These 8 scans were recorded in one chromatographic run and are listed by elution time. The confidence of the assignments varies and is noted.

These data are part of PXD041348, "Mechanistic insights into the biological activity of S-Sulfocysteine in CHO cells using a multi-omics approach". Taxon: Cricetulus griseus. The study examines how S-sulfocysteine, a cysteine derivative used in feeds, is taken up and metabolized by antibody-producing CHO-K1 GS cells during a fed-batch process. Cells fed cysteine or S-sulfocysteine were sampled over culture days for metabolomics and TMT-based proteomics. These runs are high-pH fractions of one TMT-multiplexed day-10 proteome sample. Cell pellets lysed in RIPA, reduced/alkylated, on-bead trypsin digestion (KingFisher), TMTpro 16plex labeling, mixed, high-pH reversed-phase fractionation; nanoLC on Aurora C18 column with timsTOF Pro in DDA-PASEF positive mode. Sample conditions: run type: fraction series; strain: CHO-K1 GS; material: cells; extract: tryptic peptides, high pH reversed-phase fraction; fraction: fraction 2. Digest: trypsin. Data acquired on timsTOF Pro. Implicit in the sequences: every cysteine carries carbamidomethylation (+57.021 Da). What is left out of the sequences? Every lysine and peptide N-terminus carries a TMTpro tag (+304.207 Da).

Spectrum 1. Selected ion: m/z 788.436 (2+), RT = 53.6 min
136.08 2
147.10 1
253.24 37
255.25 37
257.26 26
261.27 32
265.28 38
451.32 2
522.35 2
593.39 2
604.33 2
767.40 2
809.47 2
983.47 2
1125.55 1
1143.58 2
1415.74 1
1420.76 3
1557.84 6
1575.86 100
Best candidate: QGNYSEAAK (strong, 90%)
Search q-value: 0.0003
Identified fragments: 1575.86 parent+, 593.39 y3+, 983.47 b6+, 136.08 imm(Y), 1143.58 y8+, 809.47 y5+, 451.32 y1+, 604.33 b3+, 522.35 y2+, 767.40 b4+, 1125.55 b8+

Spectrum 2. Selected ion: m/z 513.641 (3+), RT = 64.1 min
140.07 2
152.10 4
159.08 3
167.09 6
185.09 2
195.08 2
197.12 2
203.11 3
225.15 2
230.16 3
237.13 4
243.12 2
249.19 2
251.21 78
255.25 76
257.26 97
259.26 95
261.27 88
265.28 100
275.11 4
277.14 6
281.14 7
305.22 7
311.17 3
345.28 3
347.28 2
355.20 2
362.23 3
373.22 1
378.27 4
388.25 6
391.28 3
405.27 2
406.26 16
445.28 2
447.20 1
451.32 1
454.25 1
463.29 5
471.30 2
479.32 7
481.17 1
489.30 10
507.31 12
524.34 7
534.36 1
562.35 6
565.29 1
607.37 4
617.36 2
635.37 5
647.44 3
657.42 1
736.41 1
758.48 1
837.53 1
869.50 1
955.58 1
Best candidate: TTQEQLT[-18.0106]K (very weak, 35%)
Identified fragments: 406.26 b1+, 507.31 b2+, 489.30 b2-H2O+, 305.22 cleaved tag, 479.32 a2+, 388.25 y4++, 635.37 b3+, 378.27 a1+, 607.37 a3+, 647.44 y3+, 617.36 b3-H2O+, 451.32 y1+, 758.48 y4-NH3+, 534.36 y2+

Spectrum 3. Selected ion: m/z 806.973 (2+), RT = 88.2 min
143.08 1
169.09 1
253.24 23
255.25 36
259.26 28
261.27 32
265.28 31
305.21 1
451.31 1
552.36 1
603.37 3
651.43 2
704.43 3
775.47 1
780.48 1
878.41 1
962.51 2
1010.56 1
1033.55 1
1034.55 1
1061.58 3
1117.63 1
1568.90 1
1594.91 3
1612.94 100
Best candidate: NALTEEVTK (strong, 90%)
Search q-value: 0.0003
Identified fragments: 1612.94 parent+, 704.43 b4+, 603.37 b3+, 1061.58 b7+, 651.43 y3+, 962.51 b6+, 552.36 y2+, 1010.56 y6+, 305.21 cleaved tag, 780.48 y4+, 451.31 y1+

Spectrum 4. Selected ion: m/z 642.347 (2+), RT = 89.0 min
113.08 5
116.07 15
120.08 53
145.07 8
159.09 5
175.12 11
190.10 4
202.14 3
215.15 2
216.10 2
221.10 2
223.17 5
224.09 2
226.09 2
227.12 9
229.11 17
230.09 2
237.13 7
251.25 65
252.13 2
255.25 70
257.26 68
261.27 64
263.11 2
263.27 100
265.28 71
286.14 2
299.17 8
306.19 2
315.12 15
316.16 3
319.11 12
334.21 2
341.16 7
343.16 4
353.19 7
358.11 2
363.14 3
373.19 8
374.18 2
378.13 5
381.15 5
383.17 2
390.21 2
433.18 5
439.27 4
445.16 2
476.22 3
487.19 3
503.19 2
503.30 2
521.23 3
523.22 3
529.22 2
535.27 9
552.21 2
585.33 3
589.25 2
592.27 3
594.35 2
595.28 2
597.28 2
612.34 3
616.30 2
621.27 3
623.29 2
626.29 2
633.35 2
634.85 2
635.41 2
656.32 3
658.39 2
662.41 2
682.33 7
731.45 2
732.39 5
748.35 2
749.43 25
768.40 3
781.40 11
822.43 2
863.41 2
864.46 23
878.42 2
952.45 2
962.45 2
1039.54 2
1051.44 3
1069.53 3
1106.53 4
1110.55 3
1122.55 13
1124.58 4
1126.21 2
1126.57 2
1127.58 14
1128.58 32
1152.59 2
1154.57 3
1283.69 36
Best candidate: DDFVLGSAR (moderate, 65%)
Identified fragments: 120.08 imm(F), 1283.69 parent+, 749.43 y7+, 864.46 y8+, 175.12 y1+, 781.40 b4+, 535.27 b2+, 373.19 y4-NH3+, 682.33 b3+, 732.39 y7-NH3+, 316.16 y3-NH3+, 585.33 y6-NH3+, 503.30 y5+, 633.35 parent-H2O++, 390.21 y4+

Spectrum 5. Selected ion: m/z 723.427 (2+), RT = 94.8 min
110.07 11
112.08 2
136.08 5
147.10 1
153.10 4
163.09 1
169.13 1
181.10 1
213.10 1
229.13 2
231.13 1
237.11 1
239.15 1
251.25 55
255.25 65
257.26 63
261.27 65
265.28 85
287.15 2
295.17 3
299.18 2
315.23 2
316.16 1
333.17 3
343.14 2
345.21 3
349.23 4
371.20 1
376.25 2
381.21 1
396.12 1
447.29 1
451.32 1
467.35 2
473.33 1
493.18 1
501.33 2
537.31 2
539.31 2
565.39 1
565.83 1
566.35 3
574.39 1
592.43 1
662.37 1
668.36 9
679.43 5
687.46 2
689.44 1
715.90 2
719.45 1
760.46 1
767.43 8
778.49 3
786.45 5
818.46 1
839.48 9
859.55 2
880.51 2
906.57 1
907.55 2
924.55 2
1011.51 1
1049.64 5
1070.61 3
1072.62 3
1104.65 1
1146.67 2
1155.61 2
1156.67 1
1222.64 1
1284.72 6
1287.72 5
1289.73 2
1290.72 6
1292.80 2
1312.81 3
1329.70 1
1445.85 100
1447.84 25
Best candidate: AYEVLKD (moderate, 75%)
Identified fragments: 1445.85 parent+, 668.36 b3+, 767.43 b4+, 679.43 y3+, 136.08 imm(Y), 778.49 y4+, 1312.81 b6+, 1070.61 y6+, 566.35 y2+, 880.51 b5+, 376.25 b1+, 907.55 y5+, 539.31 b2+

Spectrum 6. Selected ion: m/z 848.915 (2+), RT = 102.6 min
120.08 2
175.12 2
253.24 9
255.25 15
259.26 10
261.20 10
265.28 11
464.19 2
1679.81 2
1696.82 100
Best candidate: LEVNFNPDCER (weak, 60%)
Identified fragments: 1696.82 parent+, 175.12 y1+, 464.19 y3+, 120.08 imm(F)

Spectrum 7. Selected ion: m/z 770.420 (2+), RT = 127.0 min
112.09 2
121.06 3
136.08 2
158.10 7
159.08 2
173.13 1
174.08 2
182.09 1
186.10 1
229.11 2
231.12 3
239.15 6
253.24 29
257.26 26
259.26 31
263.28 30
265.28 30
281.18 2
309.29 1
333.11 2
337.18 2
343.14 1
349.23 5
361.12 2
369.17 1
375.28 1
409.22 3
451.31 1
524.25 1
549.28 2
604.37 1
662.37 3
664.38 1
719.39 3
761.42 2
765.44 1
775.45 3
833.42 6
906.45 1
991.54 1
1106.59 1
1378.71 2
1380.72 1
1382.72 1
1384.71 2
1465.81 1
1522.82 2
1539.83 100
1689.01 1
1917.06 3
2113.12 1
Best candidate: EDLLLQDFSR (strong, 85%)
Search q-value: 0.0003
Identified fragments: 1539.83 parent+, 662.37 b3+, 775.45 b4+, 409.22 y3+, 112.09 imm(R-NH3), 549.28 b2+, 761.42 parent-H2O++, 524.25 y4+, 1106.59 y9+, 991.54 y8+

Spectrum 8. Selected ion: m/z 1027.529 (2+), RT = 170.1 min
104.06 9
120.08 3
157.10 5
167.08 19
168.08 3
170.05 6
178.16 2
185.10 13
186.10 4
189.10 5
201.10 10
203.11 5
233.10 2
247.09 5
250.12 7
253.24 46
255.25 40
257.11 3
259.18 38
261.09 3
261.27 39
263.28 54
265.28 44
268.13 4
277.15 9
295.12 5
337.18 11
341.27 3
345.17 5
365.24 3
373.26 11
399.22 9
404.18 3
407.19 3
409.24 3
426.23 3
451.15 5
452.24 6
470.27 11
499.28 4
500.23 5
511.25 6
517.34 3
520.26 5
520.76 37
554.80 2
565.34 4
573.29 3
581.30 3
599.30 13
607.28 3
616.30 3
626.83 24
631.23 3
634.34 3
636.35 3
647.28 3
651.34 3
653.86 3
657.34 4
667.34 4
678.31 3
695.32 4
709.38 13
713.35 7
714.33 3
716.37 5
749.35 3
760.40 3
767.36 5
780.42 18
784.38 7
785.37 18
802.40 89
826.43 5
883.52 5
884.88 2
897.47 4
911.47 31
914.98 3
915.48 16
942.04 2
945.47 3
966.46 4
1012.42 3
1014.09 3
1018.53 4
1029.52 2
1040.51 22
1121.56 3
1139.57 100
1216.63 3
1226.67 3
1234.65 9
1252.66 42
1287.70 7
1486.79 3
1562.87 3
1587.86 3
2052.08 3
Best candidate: AFADAMEVIPSTLAENA (strong, 90%)
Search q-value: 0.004
Identified fragments: 1139.57 b8+, 802.40 y8+, 1252.66 b9+, 911.47 b6+, 1040.51 b7+, 780.42 b5+, 785.37 y8-NH3+, 915.48 y9+, 709.38 b4+, 599.30 internal PSTLAE, 470.27 internal PSTLA, 104.06 imm(M), 1234.65 b9-H2O+, 784.38 y8-H2O+, 500.23 y5-NH3+, 1018.53 parent-H2O++, 897.47 y9-H2O+, 404.18 y4+, 120.08 imm(F), 1121.56 b8-H2O+